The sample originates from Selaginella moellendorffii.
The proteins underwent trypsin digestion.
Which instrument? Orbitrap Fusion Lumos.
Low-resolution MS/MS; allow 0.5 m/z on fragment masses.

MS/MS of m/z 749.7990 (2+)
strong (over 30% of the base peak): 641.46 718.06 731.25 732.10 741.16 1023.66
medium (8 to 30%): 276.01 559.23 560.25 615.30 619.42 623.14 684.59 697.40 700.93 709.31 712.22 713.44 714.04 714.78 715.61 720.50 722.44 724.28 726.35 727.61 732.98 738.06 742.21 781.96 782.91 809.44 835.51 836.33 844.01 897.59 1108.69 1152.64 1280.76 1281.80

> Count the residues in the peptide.
Its length is 12 residues.

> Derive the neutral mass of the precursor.
1497.583 Da, where the mass equals 2 times (m/z − 1.00728).

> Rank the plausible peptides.
AM[Oxidation]QEM[Oxidation]QENNTDR, 99%

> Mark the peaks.
* 619.42 = y_5
* 623.14 = b_5
* 714.78 = y_11(2+)
* 741.16 = parent-H2O(2+)
* 1023.66 = y_8
* 1108.69 = b_9
* 1152.64 = y_9
* 1280.76 = y_10
* 1281.80 = y_10 M+1